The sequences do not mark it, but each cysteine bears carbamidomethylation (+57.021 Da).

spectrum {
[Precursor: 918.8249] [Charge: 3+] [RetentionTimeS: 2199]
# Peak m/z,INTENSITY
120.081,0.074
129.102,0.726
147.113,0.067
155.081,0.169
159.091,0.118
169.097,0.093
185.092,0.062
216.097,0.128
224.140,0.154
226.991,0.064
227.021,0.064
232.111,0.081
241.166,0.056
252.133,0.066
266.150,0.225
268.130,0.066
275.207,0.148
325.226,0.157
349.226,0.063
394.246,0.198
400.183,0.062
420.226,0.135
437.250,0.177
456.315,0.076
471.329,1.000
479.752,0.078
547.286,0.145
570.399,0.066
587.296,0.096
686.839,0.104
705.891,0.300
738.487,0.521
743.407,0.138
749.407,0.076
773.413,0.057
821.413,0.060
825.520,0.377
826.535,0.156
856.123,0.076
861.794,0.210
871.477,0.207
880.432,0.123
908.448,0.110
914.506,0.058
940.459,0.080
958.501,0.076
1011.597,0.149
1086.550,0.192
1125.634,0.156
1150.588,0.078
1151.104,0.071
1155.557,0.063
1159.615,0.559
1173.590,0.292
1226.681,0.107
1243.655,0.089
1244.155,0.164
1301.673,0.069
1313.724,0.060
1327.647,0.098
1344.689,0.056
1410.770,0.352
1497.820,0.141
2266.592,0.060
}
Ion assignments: 147.113 y1 +K, 275.207 y2 +K, 471.329 y4 +PV, 570.399 y5 +V, 738.487 y7 +PA, 825.520 y8 +S, 1011.597 y9 +W, 1125.634 y10 +N, 1226.681 y11 +T, 1313.724 y12 +S, 1410.770 y13 +P, 705.891 y13^2, 1497.820 y14 +S, 749.407 y14^2, 1159.615 y22^2, 1243.655 y24^2 +PA, 861.794 y25^3 +P, 437.250 b4, 914.506 b9, 1344.689 b13, 129.102 y1-H2O, 1151.104 y22-NH3^2, 252.133 b2-NH3, 420.226 b4-NH3, 241.166 a2, 169.097 int PA, 185.092 int PS, 216.097 int QS, 266.150 int PPA, 325.226 int PVK, 400.183 int SQSP, 547.286 int PPAPPS, 159.091 imm(W), 1244.155 y24^2 isotope
Top candidate: (carb)-KPPAPPSPVQSQSPSTNWSPAVPVKK (likely, 75%); else K(carb)PPAPPSPVQSQSPSTNWSPAVPVKK (unlikely, 5%); else something unlisted (unlikely, 20%)
Source protein: Serine/arginine repetitive matrix protein 1 (SRRM1, Q8IYB3)
Position in protein: 763-788

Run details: Species sampled: Homo sapiens. Peptides were generated by digestion with trypsin. These are HCD spectra acquired on Orbitrap Exploris 480.